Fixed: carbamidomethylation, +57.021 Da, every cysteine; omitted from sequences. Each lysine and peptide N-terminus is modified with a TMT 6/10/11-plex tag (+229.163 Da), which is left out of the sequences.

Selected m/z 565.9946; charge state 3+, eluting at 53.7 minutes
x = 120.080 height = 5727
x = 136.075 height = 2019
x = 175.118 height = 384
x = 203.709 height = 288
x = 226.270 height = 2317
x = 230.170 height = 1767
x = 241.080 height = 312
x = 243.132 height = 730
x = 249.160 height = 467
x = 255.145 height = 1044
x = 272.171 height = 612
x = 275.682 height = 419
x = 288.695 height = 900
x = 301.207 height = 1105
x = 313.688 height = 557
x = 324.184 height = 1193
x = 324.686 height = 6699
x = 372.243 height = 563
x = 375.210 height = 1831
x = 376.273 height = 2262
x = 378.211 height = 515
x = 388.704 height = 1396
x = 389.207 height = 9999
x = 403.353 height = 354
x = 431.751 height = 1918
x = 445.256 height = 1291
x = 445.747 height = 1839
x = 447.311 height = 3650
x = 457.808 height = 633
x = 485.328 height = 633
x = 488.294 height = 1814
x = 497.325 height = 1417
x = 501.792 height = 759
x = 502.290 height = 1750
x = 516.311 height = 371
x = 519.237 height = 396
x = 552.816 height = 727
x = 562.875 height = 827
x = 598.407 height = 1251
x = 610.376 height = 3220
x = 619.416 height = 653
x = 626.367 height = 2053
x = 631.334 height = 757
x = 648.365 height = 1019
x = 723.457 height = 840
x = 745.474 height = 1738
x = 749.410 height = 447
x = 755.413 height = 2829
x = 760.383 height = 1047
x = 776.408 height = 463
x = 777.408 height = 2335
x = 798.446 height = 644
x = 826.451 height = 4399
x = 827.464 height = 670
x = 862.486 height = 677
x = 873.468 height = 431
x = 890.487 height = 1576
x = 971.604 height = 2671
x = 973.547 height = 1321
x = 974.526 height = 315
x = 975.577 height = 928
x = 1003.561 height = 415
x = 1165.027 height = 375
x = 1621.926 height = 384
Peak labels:
ion	m/z
immonium F	120.08
immonium Y	136.08
whole tag	230.17
b1	301.21
y1	376.27
y2	447.31
b3	497.33
y3	610.38
b4	626.37
y4	723.46
b5	755.41
b6	826.45
Hits:
  APVEEAFLYAK | 99%
Molecular formula: C75[13C]8H128N14[15N]2O21
Calculated mass: 1694.9649 Da
Matched intensity: 33%
Bonds covered: 9 of 10
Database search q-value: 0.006
From protein: Xaa-Pro aminopeptidase 3 (XPNPEP3, Q9NQH7)
Location: 275-285
Order taken from the database: P2-V3

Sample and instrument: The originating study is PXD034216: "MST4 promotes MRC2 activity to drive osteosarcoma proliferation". The origin of the sample is Homo sapiens. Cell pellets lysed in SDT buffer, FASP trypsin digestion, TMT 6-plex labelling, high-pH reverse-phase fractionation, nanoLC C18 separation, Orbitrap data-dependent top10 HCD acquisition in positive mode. Sample details: strain: SaOS-2; material: osteosarcoma cells; tmt mix: MST4 overexpression and empty vector control, three replicates each. Proteins were digested with trypsin. These are HCD spectra acquired on Orbitrap Fusion.